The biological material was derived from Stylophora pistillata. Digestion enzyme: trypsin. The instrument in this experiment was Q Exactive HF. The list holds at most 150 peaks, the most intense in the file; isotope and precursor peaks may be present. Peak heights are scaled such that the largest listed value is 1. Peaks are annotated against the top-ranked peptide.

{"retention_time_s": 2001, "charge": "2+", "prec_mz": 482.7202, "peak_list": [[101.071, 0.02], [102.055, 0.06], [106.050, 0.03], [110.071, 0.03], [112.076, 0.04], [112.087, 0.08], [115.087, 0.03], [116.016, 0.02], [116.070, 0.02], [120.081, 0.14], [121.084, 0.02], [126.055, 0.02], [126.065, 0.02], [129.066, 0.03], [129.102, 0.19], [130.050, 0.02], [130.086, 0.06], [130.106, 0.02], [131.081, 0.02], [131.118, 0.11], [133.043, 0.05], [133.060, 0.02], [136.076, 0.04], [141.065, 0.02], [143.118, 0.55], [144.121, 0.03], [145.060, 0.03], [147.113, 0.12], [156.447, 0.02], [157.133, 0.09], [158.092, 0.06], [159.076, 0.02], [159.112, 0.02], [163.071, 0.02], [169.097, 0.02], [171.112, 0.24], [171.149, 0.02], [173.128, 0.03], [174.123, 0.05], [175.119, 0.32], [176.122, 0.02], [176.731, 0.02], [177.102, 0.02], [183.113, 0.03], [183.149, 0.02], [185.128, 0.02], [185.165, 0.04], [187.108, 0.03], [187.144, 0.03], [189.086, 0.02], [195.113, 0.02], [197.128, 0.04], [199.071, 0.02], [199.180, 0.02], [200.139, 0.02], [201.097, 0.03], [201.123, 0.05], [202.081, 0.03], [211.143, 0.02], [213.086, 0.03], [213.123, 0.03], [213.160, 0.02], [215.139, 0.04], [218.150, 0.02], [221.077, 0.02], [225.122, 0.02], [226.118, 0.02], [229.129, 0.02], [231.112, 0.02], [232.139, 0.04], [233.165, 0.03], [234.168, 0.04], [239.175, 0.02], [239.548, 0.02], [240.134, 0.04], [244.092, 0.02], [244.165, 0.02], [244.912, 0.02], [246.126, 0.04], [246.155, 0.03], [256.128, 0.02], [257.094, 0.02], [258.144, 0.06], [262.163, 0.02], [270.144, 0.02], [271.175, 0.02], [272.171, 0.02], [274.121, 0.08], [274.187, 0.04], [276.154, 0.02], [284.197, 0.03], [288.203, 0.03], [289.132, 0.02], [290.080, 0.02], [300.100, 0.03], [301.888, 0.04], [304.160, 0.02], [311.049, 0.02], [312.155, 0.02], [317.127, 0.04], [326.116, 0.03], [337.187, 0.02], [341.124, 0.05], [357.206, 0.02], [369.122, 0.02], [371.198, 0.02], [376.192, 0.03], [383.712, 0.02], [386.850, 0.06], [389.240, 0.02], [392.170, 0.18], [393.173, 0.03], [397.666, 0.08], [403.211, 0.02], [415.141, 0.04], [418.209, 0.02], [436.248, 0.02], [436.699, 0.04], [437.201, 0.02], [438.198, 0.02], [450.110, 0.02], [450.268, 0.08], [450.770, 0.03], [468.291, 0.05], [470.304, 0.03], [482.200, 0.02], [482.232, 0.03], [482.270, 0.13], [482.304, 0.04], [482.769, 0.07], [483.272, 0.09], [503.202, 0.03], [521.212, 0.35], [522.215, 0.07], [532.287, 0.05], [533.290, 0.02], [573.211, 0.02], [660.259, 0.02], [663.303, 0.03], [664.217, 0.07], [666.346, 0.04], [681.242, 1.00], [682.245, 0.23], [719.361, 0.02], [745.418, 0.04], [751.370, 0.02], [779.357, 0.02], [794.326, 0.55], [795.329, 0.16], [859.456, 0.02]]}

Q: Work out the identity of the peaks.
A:
175.119,y1
232.139,y2
392.170,y3
521.212,y4
681.242,y5
341.124,y5 2+
794.326,y6
397.666,y6 2+
171.112,b2
284.197,b3
158.092,y1-NH3
503.202,y4-H2O
664.217,y5-NH3
143.118,a2
246.126,IC[+57.0215]-CO internal
274.121,IC[+57.0215] internal
290.080,C[+57.0215]E internal
450.110,C[+57.0215]EC[+57.0215] internal
102.055,E immonium
112.087,R-NH3 immonium
133.043,C(cam) immonium
144.121,a2 iso1
176.122,y1 iso1
393.173,y3 iso1
522.215,y4 iso1
682.245,y5 iso1
795.329,y6 iso1

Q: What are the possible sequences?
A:
1) GIIC[+57.0215]EC[+57.0215]GR (prob. 0.98)

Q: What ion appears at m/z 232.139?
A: m/z 232.139, ion y2, the last 2 residues (GR), charge 1+.

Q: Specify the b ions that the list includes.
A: b2 and b3.

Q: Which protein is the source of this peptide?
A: Cadherin-like protein (M1TA87), residues 701 to 708; number of other genes with the same peptide: 1.

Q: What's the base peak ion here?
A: m/z 681.242 is identified as y5, representing the last 5 residues (CECGR), charge 1+.